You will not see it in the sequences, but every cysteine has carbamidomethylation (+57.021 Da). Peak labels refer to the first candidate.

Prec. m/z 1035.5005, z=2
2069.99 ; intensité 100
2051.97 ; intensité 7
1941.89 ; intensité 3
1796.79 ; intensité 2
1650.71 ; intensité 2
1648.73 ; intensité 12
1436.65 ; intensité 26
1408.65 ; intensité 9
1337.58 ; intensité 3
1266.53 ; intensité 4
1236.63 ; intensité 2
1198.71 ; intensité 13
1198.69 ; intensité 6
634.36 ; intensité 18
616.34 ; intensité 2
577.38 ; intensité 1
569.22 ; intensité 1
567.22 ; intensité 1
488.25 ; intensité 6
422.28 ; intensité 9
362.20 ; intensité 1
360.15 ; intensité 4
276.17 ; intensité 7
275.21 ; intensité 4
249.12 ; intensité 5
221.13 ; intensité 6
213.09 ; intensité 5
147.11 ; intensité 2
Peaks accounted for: 147.11 = y1; 275.21 = y2; 422.28 = y3; 634.36 = y5; 249.12 = b2; 362.20 = b3; 1266.53 = b10; 1337.58 = b11; 1436.65 = b12; 1648.73 = b14; 616.34 = y5-H2O; 221.13 = a2; 1408.65 = a12; 2069.99 = precursor; 360.15 = int(PDF); 488.25 = int(PDFK)
Candidates: {"TFICTENERDAVPDFKK": "very strong, 99%"}
Formula: C90H140N24O30S | Explained intensity: 81% | Backbone bonds with an ion: 8 of 16 | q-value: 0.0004 | Organism: Nematostella vectensis | Measured neutral mass: 2068.986 Da | Stretches of unproven order: T1-F2, C4-D10, P13-D14

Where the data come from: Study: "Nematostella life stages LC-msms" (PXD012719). Organism: Nematostella vectensis. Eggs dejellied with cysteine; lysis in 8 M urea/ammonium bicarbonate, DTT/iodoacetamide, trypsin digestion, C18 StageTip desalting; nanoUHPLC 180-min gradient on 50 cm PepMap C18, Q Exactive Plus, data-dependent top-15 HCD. Proteins were digested with trypsin. Fragments with a clear isotope pattern were recalculated as singly charged ions.